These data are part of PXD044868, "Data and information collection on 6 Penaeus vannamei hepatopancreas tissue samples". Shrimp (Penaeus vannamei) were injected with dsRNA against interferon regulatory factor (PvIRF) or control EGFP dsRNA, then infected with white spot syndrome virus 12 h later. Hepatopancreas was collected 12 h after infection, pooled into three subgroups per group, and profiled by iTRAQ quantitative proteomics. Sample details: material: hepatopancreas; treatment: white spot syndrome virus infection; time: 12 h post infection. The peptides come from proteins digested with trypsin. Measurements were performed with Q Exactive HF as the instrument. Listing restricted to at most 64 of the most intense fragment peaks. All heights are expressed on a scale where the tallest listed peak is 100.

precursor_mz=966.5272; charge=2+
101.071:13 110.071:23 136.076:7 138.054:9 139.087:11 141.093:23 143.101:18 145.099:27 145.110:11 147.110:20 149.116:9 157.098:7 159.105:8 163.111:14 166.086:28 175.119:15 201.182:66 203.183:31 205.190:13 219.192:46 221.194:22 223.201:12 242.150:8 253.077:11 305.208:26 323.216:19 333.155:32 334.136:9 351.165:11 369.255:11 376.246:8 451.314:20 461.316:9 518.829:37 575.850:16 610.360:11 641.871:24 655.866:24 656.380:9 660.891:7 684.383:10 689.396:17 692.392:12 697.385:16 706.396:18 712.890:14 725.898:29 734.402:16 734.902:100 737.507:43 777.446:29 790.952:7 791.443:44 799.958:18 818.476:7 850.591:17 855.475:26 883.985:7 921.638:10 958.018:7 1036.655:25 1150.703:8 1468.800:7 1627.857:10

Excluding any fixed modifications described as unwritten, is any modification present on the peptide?
Yes, list an iTRAQ 8-plex tag on the N-terminus, an iTRAQ 8-plex tag on K1 and carbamidomethylation on C6.

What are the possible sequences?
[+304.2054]-K[+304.2054]LADNC[+57.0215]TGLQGF
Est. probability: 99%
Not ruled out: n/a

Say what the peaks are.
- y1, 166.086
- y3, 351.165
- b1, 737.507
- b2, 850.591
- b3, 921.638
- b4, 1036.655
- b5, 1150.703
- b6++, 655.866
- b7++, 706.396
- b8, 1468.800
- b8++, 734.902
- b9++, 791.443
- b10++, 855.475
- b11++, 883.985
- y3-H2O, 333.155
- y3-NH3, 334.136
- b7-H2O++, 697.385
- b8-H2O++, 725.898
- precursor-NH3++, 958.018
- imm Q, 101.071

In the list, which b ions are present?
b1, b2, b3, b4, b5, b6, b7, b8, b9, b10 and b11.

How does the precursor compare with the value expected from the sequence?
Calculated m/z 966.5271 implies an error of +0.1 ppm.